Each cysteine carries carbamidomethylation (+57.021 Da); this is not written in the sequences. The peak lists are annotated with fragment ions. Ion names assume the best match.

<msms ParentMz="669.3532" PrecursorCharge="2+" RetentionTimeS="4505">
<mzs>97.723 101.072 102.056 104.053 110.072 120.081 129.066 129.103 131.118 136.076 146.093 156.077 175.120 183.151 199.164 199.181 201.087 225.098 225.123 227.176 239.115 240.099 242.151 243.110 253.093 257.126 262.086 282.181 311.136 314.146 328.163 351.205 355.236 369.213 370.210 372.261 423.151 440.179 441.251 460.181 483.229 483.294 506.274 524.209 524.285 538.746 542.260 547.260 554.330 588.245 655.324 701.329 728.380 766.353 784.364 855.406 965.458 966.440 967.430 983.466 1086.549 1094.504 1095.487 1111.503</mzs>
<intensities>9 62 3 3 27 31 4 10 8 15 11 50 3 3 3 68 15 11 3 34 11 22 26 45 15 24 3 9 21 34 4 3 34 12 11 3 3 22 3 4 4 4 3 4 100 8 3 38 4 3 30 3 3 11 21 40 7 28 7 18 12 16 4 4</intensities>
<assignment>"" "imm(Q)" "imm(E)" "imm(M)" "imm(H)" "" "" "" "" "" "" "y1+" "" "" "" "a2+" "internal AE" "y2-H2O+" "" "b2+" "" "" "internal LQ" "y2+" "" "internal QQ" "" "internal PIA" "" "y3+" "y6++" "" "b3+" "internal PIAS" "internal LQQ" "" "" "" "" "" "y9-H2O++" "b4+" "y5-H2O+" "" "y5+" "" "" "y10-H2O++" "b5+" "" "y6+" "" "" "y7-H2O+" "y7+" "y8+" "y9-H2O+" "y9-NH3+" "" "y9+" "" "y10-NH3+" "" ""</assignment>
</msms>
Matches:
- ILQQAEMPIASH (0.99)
PTMs: none
Elemental formula: C58H96N16O18S
Calculated mass: 1336.6809 Da
Explained intensity: 75%
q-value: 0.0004
Protein: Peptidase S1 domain-containing protein (NEMVEDRAFT_v1g83864, A7RJF4)
Cleavage: one end was not made by the enzyme

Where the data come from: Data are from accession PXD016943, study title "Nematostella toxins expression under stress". The sample comes from Nematostella vectensis. The study asks how abiotic stress affects venom (toxin) production in the sea anemone Nematostella vectensis from populations along a latitudinal cline. For proteomics, female polyps from a Massachusetts and a North Carolina population were exposed to a combined stress (heat, salinity, UV) or kept at control conditions, and their proteomes were compared by label-free quantification, with control and stress samples run in pairs and technical triplicates. The sample: material: whole polyps (3 females pooled); strain: North Carolina population; treatment: control (20 °C, normal conditions). Digestion: trypsin. Instrument used: Q Exactive. Fragmentation used: HCD.